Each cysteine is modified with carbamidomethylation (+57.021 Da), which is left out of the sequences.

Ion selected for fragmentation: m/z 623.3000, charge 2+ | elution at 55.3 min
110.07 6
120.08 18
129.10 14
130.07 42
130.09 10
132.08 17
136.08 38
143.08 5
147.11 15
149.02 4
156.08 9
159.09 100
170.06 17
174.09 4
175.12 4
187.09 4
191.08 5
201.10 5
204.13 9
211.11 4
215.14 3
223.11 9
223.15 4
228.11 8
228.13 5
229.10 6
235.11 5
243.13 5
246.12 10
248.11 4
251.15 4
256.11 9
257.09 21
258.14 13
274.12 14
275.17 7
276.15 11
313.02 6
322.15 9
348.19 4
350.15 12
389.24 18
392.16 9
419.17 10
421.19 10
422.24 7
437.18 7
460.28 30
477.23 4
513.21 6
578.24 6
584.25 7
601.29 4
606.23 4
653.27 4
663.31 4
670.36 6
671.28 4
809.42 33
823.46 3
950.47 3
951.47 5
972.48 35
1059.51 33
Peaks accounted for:
147.11,y1 +K
276.15,y2 +E
389.24,y3 +L
460.28,y4 +A
809.42,y6 +WY
972.48,y7 +Y
1059.51,y8 +S
274.12,b2 +WS
437.18,b3 +Y
129.10,y1-H2O
130.09,y1-NH3
258.14,y2-H2O
256.11,b2-H2O
419.17,b3-H2O
246.12,a2
215.14,int. LE-CO
235.11,int. YA
243.13,int. LE
322.15,int. YW-CO
348.19,int. YAL
350.15,int. YW
421.19,int. WYA
477.23,int. YALE
513.21,int. YWY
584.25,int. YWYA
136.08,imm Y
159.09,imm W
Putative peptide: WSYWYALEK (confident)
Monoisotopic mass: 1244.5866 Da
Precursor error: -0.9 ppm
From protein: N-acetylglucosamine-6-sulfatase (GNS, P15586)
Residues: 169-177
Precursor neutral mass: 1244.585 Da

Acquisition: This one is from Homo sapiens. The method of fragmentation was HCD.